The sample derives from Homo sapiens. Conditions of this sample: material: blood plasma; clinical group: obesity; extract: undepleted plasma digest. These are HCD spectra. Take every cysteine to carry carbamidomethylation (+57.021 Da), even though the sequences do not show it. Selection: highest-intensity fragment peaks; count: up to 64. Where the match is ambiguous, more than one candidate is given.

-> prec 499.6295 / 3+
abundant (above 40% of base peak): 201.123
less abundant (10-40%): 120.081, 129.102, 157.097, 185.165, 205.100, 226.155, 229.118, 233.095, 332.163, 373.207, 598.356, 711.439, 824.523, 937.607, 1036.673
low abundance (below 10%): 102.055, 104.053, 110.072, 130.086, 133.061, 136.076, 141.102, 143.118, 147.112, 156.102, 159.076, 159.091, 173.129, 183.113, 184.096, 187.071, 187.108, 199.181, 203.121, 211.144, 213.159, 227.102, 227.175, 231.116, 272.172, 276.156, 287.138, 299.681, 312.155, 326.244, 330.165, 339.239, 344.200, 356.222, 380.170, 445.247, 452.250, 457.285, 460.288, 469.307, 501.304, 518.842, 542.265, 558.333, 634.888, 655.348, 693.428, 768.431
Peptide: DITMVLILPKPEK (almost certain, 99%)
Modifications: none; Molecular formula: C69H121N15O19S; Calculated mass: 1495.8684 Da; Precursor error: -1.1 ppm; Cleavages seen: 11 of 12; Source protein: Antithrombin-III (SERPINC1, P01008); Protein positions: 310-322; Species: Homo sapiens; Residues whose order the peaks leave open: D1-I2
Interpreted peaks: immonium E at 102.06 | immonium M at 104.05 | y(1)-H2O at 129.10 | y(1)-NH3 at 130.09 | y(1) at 147.11 | int(VL-CO) at 185.17 | y(3) 2+ at 187.11 | int(LI-CO) at 199.18 | a(2) at 201.12 | int(MV-CO) at 203.12 | int(TM-CO) at 205.10 | int(LP) at 211.14 | int(VL) at 213.16 | int(PK) at 226.16 | int(PE) at 227.10 | int(LI) at 227.18 | b(2) at 229.12 | int(MV) at 231.12 | int(TM) at 233.10 | y(2) at 276.16 | y(5) 2+ at 299.68 | b(3)-H2O at 312.16 | int(VLI) at 326.24 | b(3) at 330.17 | int(TMV) at 332.16 | int(LPK) at 339.24 | int(MVL) at 344.20 | y(6) 2+ at 356.22 | y(3) at 373.21 | int(ITMV) at 445.25 | int(PKPE) at 452.25 | int(MVLI) at 457.29 | y(8) 2+ at 469.31 | y(4) at 501.30 | y(9) 2+ at 518.84 | b(5)-H2O at 542.27 | y(5) at 598.36 | y(11) 2+ at 634.89 | b(6)-H2O at 655.35 | y(6)-H2O at 693.43 | y(6) at 711.44 | b(7)-H2O at 768.43 | y(7) at 824.52 | y(8) at 937.61 | y(9) at 1036.67